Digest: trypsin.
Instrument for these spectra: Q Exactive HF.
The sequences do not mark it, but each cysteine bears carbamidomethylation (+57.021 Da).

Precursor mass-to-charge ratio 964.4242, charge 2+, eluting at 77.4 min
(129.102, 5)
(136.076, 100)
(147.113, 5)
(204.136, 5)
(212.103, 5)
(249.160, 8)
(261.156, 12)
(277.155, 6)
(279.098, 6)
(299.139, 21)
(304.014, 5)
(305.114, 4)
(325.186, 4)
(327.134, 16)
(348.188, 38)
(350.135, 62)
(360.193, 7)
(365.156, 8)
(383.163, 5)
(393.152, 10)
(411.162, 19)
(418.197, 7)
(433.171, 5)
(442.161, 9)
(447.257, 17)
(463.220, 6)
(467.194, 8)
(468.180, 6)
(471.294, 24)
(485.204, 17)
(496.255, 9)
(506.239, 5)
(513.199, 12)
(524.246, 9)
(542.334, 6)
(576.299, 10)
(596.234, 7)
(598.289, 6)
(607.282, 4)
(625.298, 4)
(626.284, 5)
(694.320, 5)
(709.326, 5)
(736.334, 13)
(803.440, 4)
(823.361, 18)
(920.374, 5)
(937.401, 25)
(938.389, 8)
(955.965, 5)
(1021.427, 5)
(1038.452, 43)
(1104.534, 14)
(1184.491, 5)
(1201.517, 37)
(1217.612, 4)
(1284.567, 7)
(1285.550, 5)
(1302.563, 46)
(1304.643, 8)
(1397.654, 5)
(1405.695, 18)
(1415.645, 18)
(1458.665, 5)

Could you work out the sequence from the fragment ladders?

Neutral precursor mass: 1926.834 Da, from m/z 964.4242 at charge 2+.

The y-ion series, read from the C-terminus, with a start of 19.018 (water plus a proton):
y1 147.113: +128.095 = K
y2 204.136: +57.023 = G
y3 261.156: +57.020 = G
y4 348.188: +87.032 = S
y5 447.257: +99.069 = V
y6 576.299: +129.042 = E
y7 736.334: +160.035 = C(+57.02)
y8 823.361: +87.027 = S
y9 937.401: +114.040 = N
y10 1038.452: +101.051 = T
y11 1201.517: +163.065 = Y
y12 1302.563: +101.046 = T
y13 1415.645: +113.082 = L/I
Last y ion to MH+: 512.20 = a stretch of undetermined residues

b series, read from the N-terminus, starting from a proton (1.007):
b? 350.135: +349.128 = a gap consistent with W + Y
b? 513.199: +163.064 = Y
b? 626.284: +113.085 = L/I

Reading, N- to C-terminus: <gap 349.128>YLTYTNSCEVSGGK (unresolved stretches are given as masses). L stands for leucine or isoleucine, which have the same mass.

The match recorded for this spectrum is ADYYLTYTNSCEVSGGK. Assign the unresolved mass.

349.128 Da is ADY, whose residues add up to 349.127.
Calculated mass 1926.831 Da; observed 1926.834 Da.

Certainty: 0.99
Matched peaks:
129.10: y_1-H2O
136.08: immonium Y
147.11: y_1
204.14: y_2
249.16: internal YL-CO
261.16: y_3
277.16: internal YL
279.10: internal DY
299.14: internal YY-CO
327.13: internal YY
348.19: y_4
350.14: b_3
442.16: internal DYY
447.26: y_5
485.20: a_4
513.20: b_4
576.30: y_6
598.29: a_5
626.28: b_5
709.33: b_6-H2O
736.33: y_7
823.36: y_8
920.37: y_9-NH3
937.40: y_9
1021.43: y_10-NH3
1038.45: y_10
1184.49: y_11-NH3
1201.52: y_11
1302.56: y_12
1415.65: y_13
Likely interfering peptide: ESGHITSIGDEGGFAPNLK, 2+, precursor 964.97. Ions: b_4 411.16, y_4 471.29, b_5 524.25, y_5 542.33, b_6 625.30, y_8 803.44, y_11 1104.53, y_12 1217.61, y_13 1304.64, y_14 1405.70